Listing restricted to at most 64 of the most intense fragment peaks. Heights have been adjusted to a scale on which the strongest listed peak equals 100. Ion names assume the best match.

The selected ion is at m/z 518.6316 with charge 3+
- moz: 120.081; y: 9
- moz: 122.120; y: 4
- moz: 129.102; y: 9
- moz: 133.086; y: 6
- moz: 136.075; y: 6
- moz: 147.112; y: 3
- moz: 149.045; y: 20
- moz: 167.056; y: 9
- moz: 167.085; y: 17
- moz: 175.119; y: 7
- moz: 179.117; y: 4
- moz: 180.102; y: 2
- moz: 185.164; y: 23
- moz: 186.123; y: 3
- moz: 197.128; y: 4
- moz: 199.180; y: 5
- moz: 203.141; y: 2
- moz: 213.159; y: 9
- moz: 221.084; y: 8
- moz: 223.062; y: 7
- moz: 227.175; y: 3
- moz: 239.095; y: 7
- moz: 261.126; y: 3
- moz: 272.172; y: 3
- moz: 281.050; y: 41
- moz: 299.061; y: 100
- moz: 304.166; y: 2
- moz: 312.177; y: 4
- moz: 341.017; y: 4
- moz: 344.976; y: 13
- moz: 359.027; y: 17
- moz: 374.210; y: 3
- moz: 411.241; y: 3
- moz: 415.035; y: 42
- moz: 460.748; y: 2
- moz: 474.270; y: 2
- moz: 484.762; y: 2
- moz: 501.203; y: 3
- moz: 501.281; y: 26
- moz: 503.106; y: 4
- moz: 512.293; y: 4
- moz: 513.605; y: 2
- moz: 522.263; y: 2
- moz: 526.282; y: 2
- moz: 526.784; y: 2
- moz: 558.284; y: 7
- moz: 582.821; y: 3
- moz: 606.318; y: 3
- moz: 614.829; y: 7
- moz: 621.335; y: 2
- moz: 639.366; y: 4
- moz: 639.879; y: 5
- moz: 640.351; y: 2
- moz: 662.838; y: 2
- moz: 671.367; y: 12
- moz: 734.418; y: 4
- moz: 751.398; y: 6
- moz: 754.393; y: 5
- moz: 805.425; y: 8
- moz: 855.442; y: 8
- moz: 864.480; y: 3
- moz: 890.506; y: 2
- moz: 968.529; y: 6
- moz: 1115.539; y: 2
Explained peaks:
175.119 y1 +R
312.177 y2 +H
411.241 y3 +V
512.293 y4 +T
640.351 y5 +Q
754.393 y6 +N
855.442 y7 +T
968.529 y8 +L
484.762 y8++
558.284 y9++ +M(ox)
614.829 y10++ +L
671.367 y11++ +I
213.159 b2 +VI
526.282 y9-CH4SO++
606.318 y10-NH3++
639.366 y11-CH4SO++
185.164 a2
526.784 y9-CH4SO++ M+1
First choice: VIILM(ox)LTNQTVHR
ID confidence: high
Other candidates: -
Calculated mass: 1552.8759 Da; Mass error: -1.9 ppm; Share of listed intensity explained: 20%; Cleavages seen: 11 of 12; Species: Homo sapiens; Precursor neutral mass: 1552.873 Da; Order taken from the database: V1-I2
Likely co-fragmented peptide: FGVIFAGAQK [z=2] - y1 147.112, b3 304.166, y5 474.270, y6 621.335, y7 734.418, y9 890.506

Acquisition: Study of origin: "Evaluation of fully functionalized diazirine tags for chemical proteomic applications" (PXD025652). Sample species: Homo sapiens. The peptides come from proteins digested with trypsin. Mass spectrometer Orbitrap Fusion Lumos, fragmentation HCD.